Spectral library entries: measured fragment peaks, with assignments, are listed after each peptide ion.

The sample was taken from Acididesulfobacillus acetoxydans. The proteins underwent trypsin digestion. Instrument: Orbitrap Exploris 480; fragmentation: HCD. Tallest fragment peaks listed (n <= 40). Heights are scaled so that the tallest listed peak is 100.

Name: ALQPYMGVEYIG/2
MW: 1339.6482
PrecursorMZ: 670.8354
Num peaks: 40
101.072 43 imm Q
102.056 13 imm E
110.072 13
129.103 28
136.076 100 imm Y
138.056 27
157.135 24 a2
159.094 7
173.129 14
185.130 12 b2
189.124 22 y2
201.125 9
249.161 14
261.125 9
285.121 11
313.188 18 b3
392.167 7 internal PYM
449.195 11
520.258 10
548.255 15 internal PYMGV
594.669 8
598.306 8
653.367 7
677.300 32 internal PYMGVE
704.347 12 b6
725.377 6
761.374 15 b7
766.415 7
805.369 8
821.465 8
827.710 10
828.047 9
840.356 19
844.435 7
860.433 14 b8
878.430 7
896.954 14
900.475 12
989.479 31 b9
1152.539 8 b10
Confidence: 0.99